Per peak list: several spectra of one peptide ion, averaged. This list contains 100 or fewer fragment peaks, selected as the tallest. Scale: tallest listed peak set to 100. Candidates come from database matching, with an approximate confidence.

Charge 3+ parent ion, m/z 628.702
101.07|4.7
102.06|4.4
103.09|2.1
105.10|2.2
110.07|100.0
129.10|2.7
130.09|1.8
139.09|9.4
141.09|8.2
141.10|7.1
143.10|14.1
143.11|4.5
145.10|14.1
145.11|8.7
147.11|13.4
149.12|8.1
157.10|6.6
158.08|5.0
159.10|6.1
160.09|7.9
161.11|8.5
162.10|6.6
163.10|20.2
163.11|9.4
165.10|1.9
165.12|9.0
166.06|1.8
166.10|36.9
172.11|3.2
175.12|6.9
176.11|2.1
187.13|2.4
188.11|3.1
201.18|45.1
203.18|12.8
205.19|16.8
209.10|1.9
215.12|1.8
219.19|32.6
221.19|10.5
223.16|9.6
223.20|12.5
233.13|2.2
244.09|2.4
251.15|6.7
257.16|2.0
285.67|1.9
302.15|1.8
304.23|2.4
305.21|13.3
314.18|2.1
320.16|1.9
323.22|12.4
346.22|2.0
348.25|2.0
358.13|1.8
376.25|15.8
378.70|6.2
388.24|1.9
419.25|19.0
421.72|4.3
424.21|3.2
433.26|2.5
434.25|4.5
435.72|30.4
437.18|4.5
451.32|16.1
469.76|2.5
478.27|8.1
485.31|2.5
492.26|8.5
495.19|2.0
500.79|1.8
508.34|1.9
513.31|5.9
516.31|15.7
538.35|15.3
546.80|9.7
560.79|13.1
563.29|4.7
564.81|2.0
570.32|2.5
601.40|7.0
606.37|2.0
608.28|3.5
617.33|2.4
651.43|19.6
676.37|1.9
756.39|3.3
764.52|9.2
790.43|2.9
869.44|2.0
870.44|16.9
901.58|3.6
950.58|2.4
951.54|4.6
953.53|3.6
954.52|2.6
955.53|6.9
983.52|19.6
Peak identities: 102.06: E immonium; 110.07: H immonium; 244.09: GGE internal; 257.16: b2^2; 285.67: b3^2; 305.21: cleaved tag; 314.18: b4^2; 348.25: a1; 358.13: GGEN internal; 376.25: b1; 378.70: b5^2; 435.72: b6^2; 451.32: y1; 485.31: a2; 492.26: b7^2; 513.31: b2; 538.35: y2; 560.79: b8^2; 617.33: b9^2; 651.43: y3; 756.39: b5; 764.52: y4; 870.44: b6; 901.58: y5; 955.53: a7; 983.52: b7
Top hit: (itraq8)-AHGGENIHIISK(itraq8) [0.99]
Theoretical neutral mass: 1883.0839 Da | Matched intensity: 38% | Organism: Escherichia coli | Order taken from the database: none

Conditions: Species: Escherichia coli. Method used for fragmentation: HCD.